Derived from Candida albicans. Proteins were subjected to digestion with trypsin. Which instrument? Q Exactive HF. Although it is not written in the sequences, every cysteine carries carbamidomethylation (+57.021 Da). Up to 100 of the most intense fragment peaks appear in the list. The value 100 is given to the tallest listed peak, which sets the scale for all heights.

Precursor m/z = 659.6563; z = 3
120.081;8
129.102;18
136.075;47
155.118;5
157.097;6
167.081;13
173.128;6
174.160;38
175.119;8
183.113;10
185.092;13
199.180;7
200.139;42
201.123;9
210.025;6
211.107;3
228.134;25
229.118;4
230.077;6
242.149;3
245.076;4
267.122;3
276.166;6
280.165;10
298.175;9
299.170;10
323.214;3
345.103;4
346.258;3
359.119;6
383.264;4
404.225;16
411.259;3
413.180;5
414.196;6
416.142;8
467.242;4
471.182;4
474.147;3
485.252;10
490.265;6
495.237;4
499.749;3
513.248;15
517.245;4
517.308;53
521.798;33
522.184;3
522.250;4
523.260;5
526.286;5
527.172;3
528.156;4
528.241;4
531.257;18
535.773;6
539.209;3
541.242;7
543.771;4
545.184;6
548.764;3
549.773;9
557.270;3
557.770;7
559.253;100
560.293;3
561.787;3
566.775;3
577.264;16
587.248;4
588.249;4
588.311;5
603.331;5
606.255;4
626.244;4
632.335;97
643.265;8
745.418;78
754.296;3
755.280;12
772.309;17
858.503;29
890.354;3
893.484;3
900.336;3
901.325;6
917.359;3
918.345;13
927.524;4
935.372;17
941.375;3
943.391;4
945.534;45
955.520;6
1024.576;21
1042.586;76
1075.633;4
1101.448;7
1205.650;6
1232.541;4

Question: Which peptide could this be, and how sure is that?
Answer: NLADNDEYPSLIDIQTR
Certainty: 0.99

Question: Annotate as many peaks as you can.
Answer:
mz,ion
136.075,imm Y
157.097,PS-CO internal
167.081,PS-H2O internal
173.128,SL-CO internal
175.119,y1
183.113,SL-H2O internal
185.092,PS internal
200.139,a2
201.123,SL internal
211.107,b2-NH3
228.134,b2
229.118,ID internal
230.077,DN internal
242.149,IQ internal
245.076,DE internal
276.166,y2
280.165,PSL-H2O internal
298.175,PSL internal
299.170,b3
345.103,DND internal
359.119,NDE internal
404.225,y3
411.259,PSLI internal
414.196,b4
416.142,ADND internal
474.147,DNDE internal
517.308,y4
521.798,y9++
522.184,NDEY internal
526.286,PSLID internal
528.241,b5
603.331,y10++
626.244,b6-NH3
632.335,y5
643.265,b6
745.418,y6
754.296,b7-H2O
755.280,b7-NH3
772.309,b7
858.503,y7
917.359,b8-H2O
918.345,b8-NH3
927.524,y8-H2O
935.372,b8
945.534,y8
1024.576,y9-H2O
1042.586,y9
1101.448,b10-H2O
1205.650,y10
1232.541,b11

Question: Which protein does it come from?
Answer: Glutamate decarboxylase (GAD1, A0A1D8PF79), residues 96 to 112.

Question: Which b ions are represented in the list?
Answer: b2, b3, b4, b5, b6, b7, b8 and b11.

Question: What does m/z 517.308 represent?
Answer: The m/z 517.308 peak is y4, meaning the last 4 residues (IQTR), charge 1+.